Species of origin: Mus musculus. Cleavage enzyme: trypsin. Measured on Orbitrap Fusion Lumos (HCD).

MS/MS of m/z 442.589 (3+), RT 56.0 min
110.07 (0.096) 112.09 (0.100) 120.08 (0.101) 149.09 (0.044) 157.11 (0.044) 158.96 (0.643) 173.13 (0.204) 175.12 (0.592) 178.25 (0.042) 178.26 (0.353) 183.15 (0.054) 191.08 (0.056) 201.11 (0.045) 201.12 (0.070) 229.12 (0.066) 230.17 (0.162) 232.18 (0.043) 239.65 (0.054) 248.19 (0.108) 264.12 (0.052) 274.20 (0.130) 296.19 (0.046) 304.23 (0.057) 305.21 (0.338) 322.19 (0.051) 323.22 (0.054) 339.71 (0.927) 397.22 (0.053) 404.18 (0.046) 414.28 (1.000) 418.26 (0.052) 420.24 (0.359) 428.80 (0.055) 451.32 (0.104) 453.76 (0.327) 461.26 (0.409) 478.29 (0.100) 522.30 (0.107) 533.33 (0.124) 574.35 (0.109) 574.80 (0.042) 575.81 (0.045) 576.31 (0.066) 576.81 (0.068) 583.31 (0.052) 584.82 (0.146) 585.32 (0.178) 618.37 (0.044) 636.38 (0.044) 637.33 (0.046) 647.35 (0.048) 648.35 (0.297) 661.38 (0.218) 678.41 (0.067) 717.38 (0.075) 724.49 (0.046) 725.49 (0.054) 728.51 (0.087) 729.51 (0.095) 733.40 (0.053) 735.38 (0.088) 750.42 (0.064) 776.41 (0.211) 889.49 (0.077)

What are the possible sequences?
(tmtpro)-DLDSIFRR
Estimated probability: 99%
Other possibilities: none in contention

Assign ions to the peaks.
{"112.09": "immonium R-NH3", "120.08": "immonium F", "157.11": "y1-H2O", "173.13": "internal SI-CO", "175.12": "y1", "201.12": "internal SI", "229.12": "internal LD", "239.65": "y3^2", "296.19": "y4^2", "305.21": "tag ion", "339.71": "y5^2", "397.22": "y6^2", "420.24": "b1", "453.76": "y7^2", "461.26": "y3-NH3", "478.29": "y3", "533.33": "b2", "574.35": "y4-NH3", "648.35": "b3", "661.38": "y5-NH3", "678.41": "y5", "717.38": "b4-H2O", "735.38": "b4", "776.41": "y6-NH3", "889.49": "y7-NH3"}

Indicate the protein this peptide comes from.
KxDL motif-containing protein 1 (Kxd1, Q80XH1), residues 76 to 83.

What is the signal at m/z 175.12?
mz=175.12; ion=y1; description=the last residue (R), charge 1+

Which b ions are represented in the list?
b1, b2, b3 and b4.